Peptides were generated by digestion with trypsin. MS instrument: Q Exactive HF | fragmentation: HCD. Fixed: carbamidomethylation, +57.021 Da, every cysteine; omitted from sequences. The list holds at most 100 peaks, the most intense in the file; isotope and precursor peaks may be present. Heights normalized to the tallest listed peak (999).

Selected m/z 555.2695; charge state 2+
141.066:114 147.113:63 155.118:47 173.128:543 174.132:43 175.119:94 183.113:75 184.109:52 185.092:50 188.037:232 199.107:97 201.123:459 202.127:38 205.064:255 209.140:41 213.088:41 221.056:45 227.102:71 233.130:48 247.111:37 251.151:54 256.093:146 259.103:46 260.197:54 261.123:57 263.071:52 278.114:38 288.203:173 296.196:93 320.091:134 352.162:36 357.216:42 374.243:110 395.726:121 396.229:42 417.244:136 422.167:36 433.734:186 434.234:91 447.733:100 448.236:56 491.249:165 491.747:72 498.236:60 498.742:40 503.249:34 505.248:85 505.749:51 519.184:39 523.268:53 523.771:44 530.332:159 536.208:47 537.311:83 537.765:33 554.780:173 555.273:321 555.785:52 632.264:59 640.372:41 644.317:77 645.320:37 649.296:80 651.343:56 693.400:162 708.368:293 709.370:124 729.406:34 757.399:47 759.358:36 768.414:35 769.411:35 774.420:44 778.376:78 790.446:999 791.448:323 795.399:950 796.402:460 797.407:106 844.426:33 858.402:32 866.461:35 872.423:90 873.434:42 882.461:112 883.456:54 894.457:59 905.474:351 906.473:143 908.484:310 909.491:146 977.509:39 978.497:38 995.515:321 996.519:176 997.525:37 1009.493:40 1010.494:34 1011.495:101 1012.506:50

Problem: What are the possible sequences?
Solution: GM(+15.99)DPYIELR (confidence 99%)

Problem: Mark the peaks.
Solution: {"141.066": "b2-CH4SO", "175.119": "y1", "205.064": "b2", "256.093": "b3-CH4SO", "288.203": "y2", "320.091": "b3", "395.726": "y6^2", "396.229": "y6^2+i", "417.244": "y3", "503.249": "int(PYIE)", "523.268": "p-CH4SO^2", "523.771": "p-CH4SO^2+i", "530.332": "y4", "693.400": "y5", "790.446": "y6", "791.448": "y6+i", "905.474": "y7", "906.473": "y7+i"}

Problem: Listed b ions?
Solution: b2 and b3.